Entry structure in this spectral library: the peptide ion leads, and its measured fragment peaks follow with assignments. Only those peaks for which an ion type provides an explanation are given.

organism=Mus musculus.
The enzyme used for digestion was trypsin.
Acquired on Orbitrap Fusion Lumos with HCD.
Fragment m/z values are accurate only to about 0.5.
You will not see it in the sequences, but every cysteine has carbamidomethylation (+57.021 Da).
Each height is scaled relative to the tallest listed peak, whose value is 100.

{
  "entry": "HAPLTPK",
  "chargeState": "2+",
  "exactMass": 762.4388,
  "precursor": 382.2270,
  "msms": {"129.12": [25, "y1-H2O"], "147.11": [32, "y1"], "181.13": [37, "a2"], "191.09": [6, "b2-H2O"], "209.15": [100, "b2"], "226.20": [42, "y2-H2O"], "244.17": [73, "y2"], "327.16": [6, "y3-H2O"], "345.18": [10, "y3"], "419.30": [9, "b4"], "502.27": [19, "b5-H2O"], "503.20": [6, "b5-H2O isotope"], "520.26": [16, "b5"], "521.22": [6, "b5 isotope"], "537.29": [13, "y5-H2O"], "555.33": [46, "y5"], "556.34": [12, "y5 isotope"], "626.33": [20, "y6"]}
}
Match probability: 99%